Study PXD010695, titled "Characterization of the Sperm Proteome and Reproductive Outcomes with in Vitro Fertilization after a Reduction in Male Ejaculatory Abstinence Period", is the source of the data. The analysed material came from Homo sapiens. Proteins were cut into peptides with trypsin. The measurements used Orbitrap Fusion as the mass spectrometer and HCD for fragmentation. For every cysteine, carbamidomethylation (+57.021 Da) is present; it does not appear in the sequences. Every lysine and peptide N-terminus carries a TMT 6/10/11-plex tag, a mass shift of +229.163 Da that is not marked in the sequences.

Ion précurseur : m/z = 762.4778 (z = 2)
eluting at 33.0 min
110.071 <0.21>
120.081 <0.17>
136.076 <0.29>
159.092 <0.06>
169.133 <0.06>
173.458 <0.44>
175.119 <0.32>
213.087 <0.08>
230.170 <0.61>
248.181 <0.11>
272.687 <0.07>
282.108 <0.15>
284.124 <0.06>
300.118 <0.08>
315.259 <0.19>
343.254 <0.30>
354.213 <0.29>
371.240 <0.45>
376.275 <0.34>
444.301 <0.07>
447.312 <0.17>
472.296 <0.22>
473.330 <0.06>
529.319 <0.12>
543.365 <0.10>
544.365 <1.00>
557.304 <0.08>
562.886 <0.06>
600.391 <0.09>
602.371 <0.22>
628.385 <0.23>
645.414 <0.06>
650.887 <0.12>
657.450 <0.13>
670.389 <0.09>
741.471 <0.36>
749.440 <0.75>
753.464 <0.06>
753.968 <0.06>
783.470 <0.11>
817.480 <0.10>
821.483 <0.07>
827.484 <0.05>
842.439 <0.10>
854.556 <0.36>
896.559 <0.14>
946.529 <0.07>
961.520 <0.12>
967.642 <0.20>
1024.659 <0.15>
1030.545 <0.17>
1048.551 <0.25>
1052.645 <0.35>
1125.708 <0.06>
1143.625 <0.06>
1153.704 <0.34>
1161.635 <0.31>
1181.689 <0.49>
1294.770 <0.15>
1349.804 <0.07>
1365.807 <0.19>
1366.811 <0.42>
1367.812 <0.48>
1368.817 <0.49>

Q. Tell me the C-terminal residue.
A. R, that is, arginine.

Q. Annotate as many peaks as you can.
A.
y1 +R 175.119
y3 +PV 371.240
y5 +GE 557.304
y6 +L 670.389
y7 +L 783.470
y8 +L 896.559
y10 +GV 1052.645
y11 +E 1181.689
b1 +I 343.254
b2 +E 472.296
b3 +G 529.319
b4 +V 628.385
b5 +L 741.471
b6 +L 854.556
b7 +L 967.642
b8 +G 1024.659
b9 +E 1153.704
y3-NH3 354.213
a1 315.259
a2 444.301
a4 600.391
a9 1125.708
precursor-H2O++ 753.464
internal GEP 284.124
intact tag 230.170
precursor-H2O++ isotope 753.968

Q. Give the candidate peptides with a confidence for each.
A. IEGVLLLGEPVR, 0.90

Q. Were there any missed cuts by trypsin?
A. None.